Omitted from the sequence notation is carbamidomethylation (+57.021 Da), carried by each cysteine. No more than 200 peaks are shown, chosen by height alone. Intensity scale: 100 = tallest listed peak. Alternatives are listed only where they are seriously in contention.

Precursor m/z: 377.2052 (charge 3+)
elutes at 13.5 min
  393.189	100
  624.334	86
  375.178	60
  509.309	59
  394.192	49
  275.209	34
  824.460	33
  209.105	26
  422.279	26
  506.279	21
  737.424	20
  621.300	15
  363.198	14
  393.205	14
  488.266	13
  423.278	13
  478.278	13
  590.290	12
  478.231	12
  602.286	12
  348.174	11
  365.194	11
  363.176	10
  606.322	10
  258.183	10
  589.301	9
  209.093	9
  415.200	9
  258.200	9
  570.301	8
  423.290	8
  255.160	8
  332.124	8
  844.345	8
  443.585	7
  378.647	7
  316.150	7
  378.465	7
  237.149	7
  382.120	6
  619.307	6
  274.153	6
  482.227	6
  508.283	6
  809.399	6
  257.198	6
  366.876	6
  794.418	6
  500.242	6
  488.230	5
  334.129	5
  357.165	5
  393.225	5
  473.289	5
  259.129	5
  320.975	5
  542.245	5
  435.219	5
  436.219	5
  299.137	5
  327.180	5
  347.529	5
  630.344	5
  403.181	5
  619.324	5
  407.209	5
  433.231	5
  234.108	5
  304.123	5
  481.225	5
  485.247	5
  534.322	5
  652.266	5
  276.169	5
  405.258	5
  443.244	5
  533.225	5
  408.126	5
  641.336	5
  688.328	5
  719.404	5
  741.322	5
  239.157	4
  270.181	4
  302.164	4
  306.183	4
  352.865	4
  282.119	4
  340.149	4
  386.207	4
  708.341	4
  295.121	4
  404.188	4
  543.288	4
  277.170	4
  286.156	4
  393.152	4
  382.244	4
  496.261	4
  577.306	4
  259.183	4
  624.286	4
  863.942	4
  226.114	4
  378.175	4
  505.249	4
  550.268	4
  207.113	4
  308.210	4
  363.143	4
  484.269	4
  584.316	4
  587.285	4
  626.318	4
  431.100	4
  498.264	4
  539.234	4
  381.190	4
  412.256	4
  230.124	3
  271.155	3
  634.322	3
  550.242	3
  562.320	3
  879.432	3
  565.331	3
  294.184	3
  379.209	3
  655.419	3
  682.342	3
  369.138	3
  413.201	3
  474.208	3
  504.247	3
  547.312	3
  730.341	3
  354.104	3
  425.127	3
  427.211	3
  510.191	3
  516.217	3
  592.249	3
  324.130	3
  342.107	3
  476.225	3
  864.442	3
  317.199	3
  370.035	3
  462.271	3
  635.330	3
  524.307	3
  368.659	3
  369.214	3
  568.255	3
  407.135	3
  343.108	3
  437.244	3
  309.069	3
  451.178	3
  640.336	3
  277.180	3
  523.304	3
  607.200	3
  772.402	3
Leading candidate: HAPSLDSFKK (confidence 99%)
Modifications: none
Chemical formula: C51H80N14O15
Monoisotopic mass: 1128.5928 Da
Precursor error: +0.9 ppm
Intensity explained: 50%
Bond coverage: 7 of 9
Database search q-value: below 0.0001
Precursor neutral mass: 1128.594 Da
Order not shown by the fragments: H1-A2
What each peak is: 209.105 is b2 | 255.160 is y4++ | 257.198 is y2-H2O | 258.183 is y2-NH3 | 259.183 is y2-NH3 13C | 275.209 is y2 | 316.150 is int. SLD | 365.194 is a4 | 369.214 is y6++ | 375.178 is b4-H2O | 393.189 is b4 | 394.192 is b4 13C | 405.258 is y3-NH3 | 422.279 is y3 | 478.231 is int. DSFK | 478.278 is a5 | 488.266 is b5-H2O | 500.242 is int. PSLDS | 506.279 is b5 | 509.309 is y4 | 606.322 is y5-H2O | 621.300 is b6 | 624.334 is y5 | 708.341 is b7 | 719.404 is y6-H2O | 737.424 is y6 | 824.460 is y7

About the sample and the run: Taxonomy: Adineta vaga. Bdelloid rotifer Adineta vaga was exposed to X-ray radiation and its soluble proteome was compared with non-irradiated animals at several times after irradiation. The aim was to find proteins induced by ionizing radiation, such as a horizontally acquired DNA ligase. Conditions of this sample: material: whole animal soluble protein extract. Proteolysis: trypsin. The experiment used timsTOF Pro as its mass spectrometer.